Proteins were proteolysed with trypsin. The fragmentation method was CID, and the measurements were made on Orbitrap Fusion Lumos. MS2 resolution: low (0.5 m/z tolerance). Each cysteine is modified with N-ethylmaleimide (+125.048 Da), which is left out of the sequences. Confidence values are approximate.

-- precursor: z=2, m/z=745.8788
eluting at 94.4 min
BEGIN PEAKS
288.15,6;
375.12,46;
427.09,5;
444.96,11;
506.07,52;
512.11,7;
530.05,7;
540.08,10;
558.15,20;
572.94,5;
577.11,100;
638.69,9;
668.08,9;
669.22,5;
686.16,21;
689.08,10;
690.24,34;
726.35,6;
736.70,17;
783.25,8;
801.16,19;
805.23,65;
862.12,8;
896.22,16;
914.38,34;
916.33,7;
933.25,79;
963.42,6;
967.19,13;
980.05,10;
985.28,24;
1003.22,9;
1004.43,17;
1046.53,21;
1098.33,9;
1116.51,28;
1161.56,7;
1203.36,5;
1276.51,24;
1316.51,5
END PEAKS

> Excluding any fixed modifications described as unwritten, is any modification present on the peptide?
No, nothing to report.

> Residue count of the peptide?
13 residues long.

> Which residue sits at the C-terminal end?
R, arginine.

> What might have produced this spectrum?
LTDDLQDIAMSLR
Reliability: 0.99

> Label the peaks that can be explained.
[(577.11, "y5"), (933.25, "y8"), (805.23, "y7"), (506.07, "y4"), (375.12, "y3"), (690.24, "y6"), (914.38, "b8"), (1116.51, "b10"), (985.28, "b9"), (1276.51, "y11"), (686.16, "b6"), (1046.53, "y9"), (558.15, "b5"), (801.16, "b7"), (736.70, "parent-H2O++"), (896.22, "b8-H2O"), (444.96, "b4"), (689.08, "y12++"), (540.08, "b5-H2O"), (638.69, "y11++"), (668.08, "b6-H2O"), (1098.33, "b10-H2O"), (783.25, "b7-H2O"), (1161.56, "y10"), (530.05, "a5"), (916.33, "y8-NH3"), (288.15, "y2"), (427.09, "b4-H2O"), (1316.51, "b12"), (1203.36, "b11")]

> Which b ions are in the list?
b4, b5, b6, b7, b8, b9, b10, b11 and b12.

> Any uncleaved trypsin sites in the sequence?
None.

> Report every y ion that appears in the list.
y2, y3, y4, y5, y6, y7, y8, y9, y10, y11 and y12.

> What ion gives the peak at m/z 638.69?
The peak at m/z 638.69 comes from y11++, that is, the last 11 residues (DDLQDIAMSLR), charge 2+.